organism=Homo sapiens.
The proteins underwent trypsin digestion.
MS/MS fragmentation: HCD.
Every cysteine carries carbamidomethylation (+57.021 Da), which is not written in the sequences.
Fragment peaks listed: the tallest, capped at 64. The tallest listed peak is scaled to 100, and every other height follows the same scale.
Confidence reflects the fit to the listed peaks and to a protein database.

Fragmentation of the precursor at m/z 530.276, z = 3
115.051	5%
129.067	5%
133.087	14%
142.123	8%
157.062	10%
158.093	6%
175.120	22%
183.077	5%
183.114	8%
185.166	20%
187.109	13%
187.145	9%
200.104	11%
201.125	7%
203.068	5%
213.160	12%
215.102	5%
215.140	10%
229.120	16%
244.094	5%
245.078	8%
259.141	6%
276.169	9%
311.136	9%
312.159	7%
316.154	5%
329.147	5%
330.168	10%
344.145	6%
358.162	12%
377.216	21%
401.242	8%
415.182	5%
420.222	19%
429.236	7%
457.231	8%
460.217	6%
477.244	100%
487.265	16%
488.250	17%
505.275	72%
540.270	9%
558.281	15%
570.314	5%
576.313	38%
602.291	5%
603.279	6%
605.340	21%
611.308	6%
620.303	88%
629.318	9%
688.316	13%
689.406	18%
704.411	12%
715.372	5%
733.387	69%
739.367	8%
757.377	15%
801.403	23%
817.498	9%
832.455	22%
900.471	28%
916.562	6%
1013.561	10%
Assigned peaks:
y(1): 175.120
y(2): 276.169
y(3): 377.216
y(4): 505.275
y(5): 620.303
y(6): 733.387
y(7): 832.455
b(2): 215.140
b(3): 330.168
b(4): 429.236
b(5): 558.281
b(6): 629.318
b(7): 757.377
y(1)-NH3: 158.093
y(2)-NH3: 259.141
y(4)-H2O: 487.265
y(4)-NH3: 488.250
y(5)-H2O: 602.291
y(5)-NH3: 603.279
y(6)-H2O: 715.372
b(3)-H2O: 312.159
b(5)-H2O: 540.270
b(6)-H2O: 611.308
b(7)-H2O: 739.367
a(2): 187.145
a(4): 401.242
VL-CO internal: 185.166
DV-CO internal: 187.109
AQ internal: 200.104
VE-CO internal: 201.125
VL internal: 213.160
DV internal: 215.102
VE internal: 229.120
N[+0.9840]Q internal: 244.094
EAQ-H2O internal: 311.136
TDV internal: 316.154
EAQ internal: 329.147
DVE internal: 344.145
DVEA internal: 415.182
Candidate peptides: {"LTDVEAQVLN[+0.9840]QTTR": "good"}
Elemental formula: C66H113N19O26
Monoisotopic mass: 1587.8104 Da